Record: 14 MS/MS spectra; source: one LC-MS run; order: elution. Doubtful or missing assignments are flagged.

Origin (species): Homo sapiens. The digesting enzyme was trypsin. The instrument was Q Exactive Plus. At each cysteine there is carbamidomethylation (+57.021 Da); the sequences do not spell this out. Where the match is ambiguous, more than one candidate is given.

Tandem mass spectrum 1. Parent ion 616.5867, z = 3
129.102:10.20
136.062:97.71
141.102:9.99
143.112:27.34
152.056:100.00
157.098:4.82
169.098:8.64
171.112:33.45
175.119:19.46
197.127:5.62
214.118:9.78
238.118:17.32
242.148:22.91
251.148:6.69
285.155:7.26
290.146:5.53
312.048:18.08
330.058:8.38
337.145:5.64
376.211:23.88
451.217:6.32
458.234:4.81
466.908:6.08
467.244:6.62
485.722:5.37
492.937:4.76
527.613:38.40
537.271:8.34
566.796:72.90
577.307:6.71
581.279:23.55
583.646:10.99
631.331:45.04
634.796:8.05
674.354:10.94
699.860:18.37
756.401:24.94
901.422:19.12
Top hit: VAAAAGSGPS(ph)PPGS(ph)PGHDR - 0.70 or VAAAAGS(ph)GPSPPGS(ph)PGHDR - 0.15
Localization is not certain.
Protein: Phosphatidylinositol 4-kinase type 2-alpha (PI4K2A, Q9BTU6); Measured neutral mass: 1846.738 Da
Matched peaks, assuming the first:
- 171.112: b2
- 581.279: y5
- 242.148: b3
- 175.119: y1
- 901.422: y9-H3PO4
- 451.217: y9-H3PO4++
- 290.146: y2

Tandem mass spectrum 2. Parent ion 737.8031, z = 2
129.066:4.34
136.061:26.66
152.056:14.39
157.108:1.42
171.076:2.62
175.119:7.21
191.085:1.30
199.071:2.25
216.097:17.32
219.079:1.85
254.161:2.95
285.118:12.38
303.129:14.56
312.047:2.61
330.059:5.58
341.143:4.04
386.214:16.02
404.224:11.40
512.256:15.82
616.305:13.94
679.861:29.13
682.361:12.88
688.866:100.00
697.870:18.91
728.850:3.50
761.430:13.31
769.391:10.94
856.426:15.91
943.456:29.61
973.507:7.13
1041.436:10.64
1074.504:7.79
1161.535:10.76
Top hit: TNSMSSSGLGS(ph)PNR - 0.99
Mods: phosphorylation on S11; Formula: C53H92N19O26PS; Protein: CCR4-NOT transcription complex subunit 2 (CNOT2, Q9NZN8); Measured neutral mass: 1473.592 Da; Stretches of unproven order: T1-N2, S5-S11, P12-N13
Matched peaks:
- 943.456: y10-H3PO4
- 216.097: b2
- 386.214: y3
- 856.426: y9-H3PO4
- 512.256: y5-H3PO4
- 303.129: b3
- 682.361: y7-H3PO4
- 285.118: b3-H2O
- 769.391: y8-H3PO4
- 1161.535: y12-H3PO4
- 1041.436: y10
- 1074.504: y11-H3PO4
- 175.119: y1
- 199.071: b2-NH3
- 219.079: internal-SM
- 157.108: y1-H2O
- 191.085: internal-SM-CO

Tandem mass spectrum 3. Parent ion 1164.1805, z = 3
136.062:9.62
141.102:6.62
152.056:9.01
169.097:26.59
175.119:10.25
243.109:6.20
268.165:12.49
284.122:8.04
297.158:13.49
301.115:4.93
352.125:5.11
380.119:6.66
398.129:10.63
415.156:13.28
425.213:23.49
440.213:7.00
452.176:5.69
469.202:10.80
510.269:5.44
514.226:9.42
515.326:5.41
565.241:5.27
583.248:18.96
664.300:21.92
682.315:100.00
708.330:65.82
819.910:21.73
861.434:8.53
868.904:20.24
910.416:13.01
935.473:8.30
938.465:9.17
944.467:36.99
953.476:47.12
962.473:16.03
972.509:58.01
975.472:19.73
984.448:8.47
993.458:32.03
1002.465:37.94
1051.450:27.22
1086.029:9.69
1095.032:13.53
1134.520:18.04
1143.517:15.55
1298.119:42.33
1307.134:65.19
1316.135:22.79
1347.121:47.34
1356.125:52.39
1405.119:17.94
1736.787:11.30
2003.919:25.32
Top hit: GGQGDPAVPAQQPADPST(ph)PERQSS(ph)PSGSEQLVR - 0.75 or GGQGDPAVPAQQPADPST(ph)PERQS(ph)SPSGSEQLVR - 0.10
Localization is not certain.
Protein: Zinc finger protein 185 (ZNF185, O15231); Measured neutral mass: 3489.520 Da
Matched peaks, assuming the first:
- 682.315: b8
- 972.509: y9
- 1356.125: y25-H3PO4++
- 1002.465: y18-H3PO4++
- 1051.450: y18++
- 169.097: internal-PA
- 2003.919: y18-H3PO4
- 425.213: internal-PAQQ
- 664.300: b8-H2O
- 819.910: y15-H3PO4++
- 868.904: y15++
- 583.248: b7
- 1405.119: y25++
- 297.158: internal-PAQ
- 415.156: b5
- 910.416: y16-H3PO4++
- 268.165: internal-PAV
- 1736.787: y15
- 398.129: b5-NH3
- 175.119: y1
- 284.122: internal-DPA
- 141.102: internal-PA-CO
- 243.109: b3
- 515.326: y4
- 565.241: b7-H2O
- 301.115: internal-QGD

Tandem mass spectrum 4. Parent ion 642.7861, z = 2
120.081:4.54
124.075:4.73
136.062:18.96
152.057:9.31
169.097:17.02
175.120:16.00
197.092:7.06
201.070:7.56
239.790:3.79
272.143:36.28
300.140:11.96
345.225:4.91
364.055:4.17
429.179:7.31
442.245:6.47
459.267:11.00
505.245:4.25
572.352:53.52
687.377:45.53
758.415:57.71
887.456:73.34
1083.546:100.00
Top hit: MS(ph)VEADINGLR - 0.99
Mods: phosphorylation on S2; Formula: C49H86N15O21PS; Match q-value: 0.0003; Measured neutral mass: 1283.558 Da; Stretches of unproven order: M1-V3, G9-L10
Matched peaks:
- 887.456: y8
- 758.415: y7
- 572.352: y5
- 687.377: y6
- 175.120: y1
- 300.140: b3-H3PO4
- 459.267: y4
- 201.070: b2-H3PO4
- 429.179: b4-H3PO4
- 442.245: y4-NH3
- 345.225: y3

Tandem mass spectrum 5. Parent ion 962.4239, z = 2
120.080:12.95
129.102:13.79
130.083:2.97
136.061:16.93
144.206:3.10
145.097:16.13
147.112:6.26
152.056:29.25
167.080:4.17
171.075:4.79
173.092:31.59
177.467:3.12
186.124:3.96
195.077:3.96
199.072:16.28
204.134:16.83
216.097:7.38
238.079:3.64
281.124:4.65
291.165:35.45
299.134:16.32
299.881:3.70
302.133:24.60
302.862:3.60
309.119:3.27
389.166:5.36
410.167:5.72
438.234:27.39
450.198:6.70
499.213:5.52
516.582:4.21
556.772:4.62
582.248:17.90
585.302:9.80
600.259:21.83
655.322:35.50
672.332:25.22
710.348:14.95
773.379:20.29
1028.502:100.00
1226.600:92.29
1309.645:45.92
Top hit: TAESQT(ph)PTPSATSFFSGK - 0.99
Mods: phosphorylation on T6; Formula: C80H123N20O33P; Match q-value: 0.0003; Protein: Double-stranded RNA-specific adenosine deaminase (ADAR, P55265); Measured neutral mass: 1922.833 Da; Stretches of unproven order: T1-A2, Q5-T6, P7-T8, P9-A11
Matched peaks:
- 1028.502: y10
- 1226.600: y12
- 1309.645: y13-H3PO4
- 291.165: y3
- 173.092: b2
- 438.234: y4
- 672.332: y6
- 302.133: b3
- 600.259: b6-H3PO4
- 773.379: y7
- 204.134: y2
- 145.097: a2
- 129.102: y1-H2O
- 120.080: immonium F
- 585.302: y5
- 216.097: internal-SQ
- 147.112: y1
- 499.213: b5-H2O
- 389.166: b4
- 186.124: y2-H2O

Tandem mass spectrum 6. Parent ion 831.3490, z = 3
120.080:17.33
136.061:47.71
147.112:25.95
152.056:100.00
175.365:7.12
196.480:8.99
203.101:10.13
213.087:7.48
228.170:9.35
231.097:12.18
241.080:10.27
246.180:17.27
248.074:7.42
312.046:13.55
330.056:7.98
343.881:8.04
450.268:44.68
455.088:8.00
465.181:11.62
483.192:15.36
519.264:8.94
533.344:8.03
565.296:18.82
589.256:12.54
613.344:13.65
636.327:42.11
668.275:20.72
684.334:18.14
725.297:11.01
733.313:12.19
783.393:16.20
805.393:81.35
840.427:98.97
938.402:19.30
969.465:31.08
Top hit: GGGS(ph)GGGAGGAGGGVTEEQEGFADGFVK - 0.85
Mods: phosphorylation on S4; Formula: C100H151N30O43P; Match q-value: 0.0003; Protein: Transcription factor JunB (JUNB, P17275); Measured neutral mass: 2491.025 Da; Stretches of unproven order: G1-Q19, G25-F26
Matched peaks:
- 840.427: y8
- 450.268: y4
- 636.327: y6
- 969.465: y9
- 147.112: y1
- 668.275: b11-H3PO4
- 938.402: b15-H3PO4
- 565.296: y5
- 120.080: immonium F
- 246.180: y2
- 783.393: y7
- 483.192: b8-H3PO4
- 231.097: internal-TE
- 725.297: b12-H3PO4
- 203.101: internal-TE-CO
- 228.170: y2-H2O
- 213.087: internal-TE-H2O

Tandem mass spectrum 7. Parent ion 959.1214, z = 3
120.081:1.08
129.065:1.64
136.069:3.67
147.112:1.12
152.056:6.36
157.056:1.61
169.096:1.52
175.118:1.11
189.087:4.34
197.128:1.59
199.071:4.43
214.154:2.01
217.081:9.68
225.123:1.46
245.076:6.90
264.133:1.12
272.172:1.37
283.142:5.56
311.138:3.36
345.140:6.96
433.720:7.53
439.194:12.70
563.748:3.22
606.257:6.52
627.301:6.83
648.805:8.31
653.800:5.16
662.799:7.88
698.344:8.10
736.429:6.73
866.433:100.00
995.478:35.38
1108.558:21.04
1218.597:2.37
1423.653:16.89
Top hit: LGPGGLDDRY(ph)SLVSEQLEPAATSTYR - 0.65 or LGPGGLDDRYS(ph)LVSEQLEPAATSTYR - 0.20
Localization is not certain.
Protein: Plakophilin-3 (PKP3, Q9Y446); Measured neutral mass: 2874.342 Da
Matched peaks, assuming the first:
- 866.433: y8
- 995.478: y9
- 1108.558: y10
- 1423.653: b13
- 217.081: internal-SE
- 698.344: y6
- 662.799: b12++
- 433.720: y8++
- 345.140: internal-SEQ
- 627.301: y5
- 606.257: b11++
- 199.071: internal-SE-H2O
- 189.087: internal-TS
- 1218.597: y11-H2O
- 169.096: internal-PA
- 175.118: y1

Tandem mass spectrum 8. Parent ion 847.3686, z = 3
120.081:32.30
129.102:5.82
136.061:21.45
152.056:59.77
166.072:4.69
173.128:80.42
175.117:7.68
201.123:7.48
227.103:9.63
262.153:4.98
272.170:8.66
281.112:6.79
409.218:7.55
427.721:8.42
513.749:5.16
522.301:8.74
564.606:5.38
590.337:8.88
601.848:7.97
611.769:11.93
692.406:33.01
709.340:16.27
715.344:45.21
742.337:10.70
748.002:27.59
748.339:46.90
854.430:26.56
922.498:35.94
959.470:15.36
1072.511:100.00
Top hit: S(ph)LPELDRDKS(ph)DSDTEGLLFSR - 0.45 or S(ph)LPELDRDKSDS(ph)DTEGLLFSR - 0.30 or SLPELDRDKS(ph)DS(ph)DTEGLLFSR - 0.10
Localization is not certain.
Protein: Band 4.1-like protein 1 (EPB41L1, Q9H4G0); Measured neutral mass: 2539.084 Da
Matched peaks, assuming the first:
- 922.498: y8
- 692.406: y6
- 120.081: immonium F
- 522.301: y4
- 175.117: y1
- 409.218: y3
- 262.153: y2

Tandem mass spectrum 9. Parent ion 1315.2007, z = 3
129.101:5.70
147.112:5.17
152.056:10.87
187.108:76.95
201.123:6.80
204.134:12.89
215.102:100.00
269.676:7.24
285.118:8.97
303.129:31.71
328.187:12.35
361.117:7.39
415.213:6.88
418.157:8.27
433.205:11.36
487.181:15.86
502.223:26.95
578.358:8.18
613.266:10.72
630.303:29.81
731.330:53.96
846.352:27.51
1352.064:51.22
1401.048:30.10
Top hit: DVISNTSDVIGTCEAADVAQKVDEDS(ph)AEDTQS(ph)NDGK - 0.30 or DVISNTS(ph)DVIGTCEAADVAQKVDEDSAEDTQS(ph)NDGK - 0.20 or DVISNTSDVIGT(ph)CEAADVAQKVDEDSAEDTQS(ph)NDGK - 0.20 or DVISNT(ph)SDVIGTCEAADVAQKVDEDSAEDTQS(ph)NDGK - 0.05
Localization is not certain.
Measured neutral mass: 3942.580 Da
Matched peaks, assuming the first:
- 215.102: b2
- 187.108: a2
- 731.330: y7-H3PO4
- 303.129: internal-SNT
- 630.303: b6
- 846.352: y8-H3PO4
- 502.223: y5-H3PO4
- 204.134: y2
- 328.187: b3
- 433.205: y4
- 285.118: internal-SNT-H2O
- 418.157: internal-NTSD
- 361.117: internal-CEA
- 415.213: b4
- 201.123: internal-IS
- 129.101: y1-H2O
- 147.112: y1

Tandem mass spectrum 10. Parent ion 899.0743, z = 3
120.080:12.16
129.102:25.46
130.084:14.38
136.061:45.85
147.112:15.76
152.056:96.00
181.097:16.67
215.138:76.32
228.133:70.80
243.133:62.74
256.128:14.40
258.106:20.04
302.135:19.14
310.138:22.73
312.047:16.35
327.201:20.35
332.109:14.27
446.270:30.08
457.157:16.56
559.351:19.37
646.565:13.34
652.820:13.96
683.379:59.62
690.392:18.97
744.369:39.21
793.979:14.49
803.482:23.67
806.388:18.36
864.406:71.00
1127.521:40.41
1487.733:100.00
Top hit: IESDVQEPT(ph)EPEDDLDIMLGNKK - 0.45 or IES(ph)DVQEPTEPEDDLDIMLGNKK - 0.45
Localization is not certain.
Protein: Eukaryotic translation initiation factor 2 subunit 2 (EIF2S2, P20042); Measured neutral mass: 2694.201 Da
Matched peaks, assuming the first:
- 1487.733: y13
- 215.138: a2
- 243.133: b2
- 744.369: y13++
- 446.270: y4
- 129.102: y1-H2O
- 803.482: y7
- 559.351: y5
- 302.135: internal-SDV
- 690.392: y6
- 457.157: internal-PEDD
- 147.112: y1
- 130.084: y1-NH3
- 332.109: internal-ESD

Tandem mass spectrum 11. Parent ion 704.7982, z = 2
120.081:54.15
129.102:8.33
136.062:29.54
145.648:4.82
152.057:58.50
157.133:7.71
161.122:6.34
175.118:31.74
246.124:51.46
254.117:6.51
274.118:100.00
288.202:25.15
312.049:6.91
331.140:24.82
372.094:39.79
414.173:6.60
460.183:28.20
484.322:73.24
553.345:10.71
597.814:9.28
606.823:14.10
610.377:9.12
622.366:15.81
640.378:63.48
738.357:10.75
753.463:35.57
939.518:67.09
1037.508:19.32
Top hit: S(ph)GFGEISS(ph)PVIR - 0.95
Mods: phosphorylation on S1 and phosphorylation on S8; Formula: C55H91N15O24P2; Protein: Nuclear pore complex protein Nup107 (NUP107, P57740); Measured neutral mass: 1407.582 Da; Stretches of unproven order: S1-F3, G4-I6, S7-S8, P9-V10
Matched peaks:
- 274.118: b3-H3PO4
- 484.322: y4
- 939.518: y9-H3PO4
- 640.378: y6-H3PO4
- 120.081: immonium F
- 372.094: b3
- 753.463: y7-H3PO4
- 175.118: y1
- 460.183: b5-H3PO4
- 288.202: y2
- 331.140: b4-H3PO4
- 1037.508: y9
- 738.357: y6
- 553.345: y5-H3PO4

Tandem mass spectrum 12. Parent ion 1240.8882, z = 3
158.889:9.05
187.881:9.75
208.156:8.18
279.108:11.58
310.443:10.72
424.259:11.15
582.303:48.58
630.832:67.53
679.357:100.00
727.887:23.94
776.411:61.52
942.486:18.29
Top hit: not identified
Measured neutral mass: 3719.643 Da

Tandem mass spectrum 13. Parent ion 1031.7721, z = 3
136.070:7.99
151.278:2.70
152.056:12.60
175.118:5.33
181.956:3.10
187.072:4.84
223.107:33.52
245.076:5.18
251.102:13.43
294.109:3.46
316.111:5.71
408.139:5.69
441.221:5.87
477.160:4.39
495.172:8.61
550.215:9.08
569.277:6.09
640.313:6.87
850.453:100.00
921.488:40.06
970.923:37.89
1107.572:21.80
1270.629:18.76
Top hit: SYEDMIGEEVPS(ph)DQYYWAPLAQHER - 0.75 or SYEDMIGEEVPSDQY(ph)YWAPLAQHER - 0.15
Localization is not certain.
Protein: Catenin delta-1 (CTNND1, O60716); Measured neutral mass: 3092.294 Da
Matched peaks, assuming the first:
- 850.453: y7
- 921.488: y8
- 970.923: y15++
- 223.107: a2
- 1107.572: y9
- 1270.629: y10
- 251.102: b2
- 495.172: b4
- 640.313: y5
- 569.277: y4
- 441.221: y3
- 316.111: internal-GEE
- 408.139: internal-YED
- 175.118: y1
- 245.076: internal-ED
- 187.072: internal-GE
- 477.160: b4-H2O

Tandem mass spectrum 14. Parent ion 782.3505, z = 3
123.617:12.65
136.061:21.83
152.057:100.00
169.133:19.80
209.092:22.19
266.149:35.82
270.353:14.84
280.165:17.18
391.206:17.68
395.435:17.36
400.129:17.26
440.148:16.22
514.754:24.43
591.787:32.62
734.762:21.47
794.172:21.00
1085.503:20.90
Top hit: (pyro)-QPPVS(ph)PLTLS(ph)PGPEAHQGFSR - 0.45 or (pyro)-QPPVS(ph)PLT(ph)LSPGPEAHQGFSR - 0.05 or (pyro)-QPPVSPLT(ph)LS(ph)PGPEAHQGFSR - 0.05
Localization is not certain.
Measured neutral mass: 2344.030 Da
Matched peaks, assuming the first:
- 591.787: y11++
- 514.754: y9++
- 209.092: b2
- 1085.503: y10
- 391.206: y3-H2O